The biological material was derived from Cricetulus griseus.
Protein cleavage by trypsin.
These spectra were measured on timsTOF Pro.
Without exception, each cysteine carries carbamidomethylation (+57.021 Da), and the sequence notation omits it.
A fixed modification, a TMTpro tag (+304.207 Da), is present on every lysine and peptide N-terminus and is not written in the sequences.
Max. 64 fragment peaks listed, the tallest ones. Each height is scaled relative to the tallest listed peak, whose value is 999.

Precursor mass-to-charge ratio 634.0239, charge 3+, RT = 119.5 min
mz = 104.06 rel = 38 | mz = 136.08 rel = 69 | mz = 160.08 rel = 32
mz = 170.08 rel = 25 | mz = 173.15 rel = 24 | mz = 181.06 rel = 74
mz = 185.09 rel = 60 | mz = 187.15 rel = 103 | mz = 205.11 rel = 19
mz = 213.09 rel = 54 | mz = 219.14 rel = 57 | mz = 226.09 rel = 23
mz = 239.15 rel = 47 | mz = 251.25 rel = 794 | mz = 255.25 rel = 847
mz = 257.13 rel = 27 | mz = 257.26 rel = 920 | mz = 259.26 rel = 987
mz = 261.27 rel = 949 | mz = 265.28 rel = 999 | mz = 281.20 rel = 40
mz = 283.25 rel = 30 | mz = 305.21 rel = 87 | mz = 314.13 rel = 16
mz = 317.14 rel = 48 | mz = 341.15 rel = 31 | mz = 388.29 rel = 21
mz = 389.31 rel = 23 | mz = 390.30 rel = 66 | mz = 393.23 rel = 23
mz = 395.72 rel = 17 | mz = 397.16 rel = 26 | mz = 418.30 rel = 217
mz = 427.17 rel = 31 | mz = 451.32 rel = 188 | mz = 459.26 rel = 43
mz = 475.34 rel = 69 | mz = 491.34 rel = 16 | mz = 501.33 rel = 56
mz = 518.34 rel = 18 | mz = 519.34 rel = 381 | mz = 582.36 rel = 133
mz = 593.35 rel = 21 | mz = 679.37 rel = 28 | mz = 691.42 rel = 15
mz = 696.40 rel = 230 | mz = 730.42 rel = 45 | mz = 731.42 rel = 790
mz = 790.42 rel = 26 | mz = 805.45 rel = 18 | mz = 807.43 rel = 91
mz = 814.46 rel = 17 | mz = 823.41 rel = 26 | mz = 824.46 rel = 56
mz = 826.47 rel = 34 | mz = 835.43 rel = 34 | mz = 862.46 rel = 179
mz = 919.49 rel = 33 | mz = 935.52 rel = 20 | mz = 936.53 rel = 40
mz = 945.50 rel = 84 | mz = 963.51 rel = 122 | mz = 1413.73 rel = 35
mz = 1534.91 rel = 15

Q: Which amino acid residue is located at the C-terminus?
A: Lysine, written K.

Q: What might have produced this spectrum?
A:
1. ITPDMTLQNMK (0.99)

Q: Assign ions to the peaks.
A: 305.21 [cleaved tag], 314.13 [internal TPD], 390.30 [a1], 418.30 [b1], 451.32 [y1], 501.33 [b2-H2O], 519.34 [b2], 582.36 [y2], 679.37 [y3-NH3], 696.40 [y3], 731.42 [b4], 807.43 [y4-NH3], 824.46 [y4], 862.46 [b5], 935.52 [a6], 945.50 [b6-H2O], 963.51 [b6]

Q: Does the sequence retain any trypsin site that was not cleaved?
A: It has none.

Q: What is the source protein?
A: E3 SUMO-protein ligase RanBP2 (Ranbp2, A0A8C2QC64), residues 2264 to 2274; the same sequence is also encoded elsewhere (other genes: 1).

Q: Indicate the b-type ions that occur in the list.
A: b1, b2, b4, b5 and b6.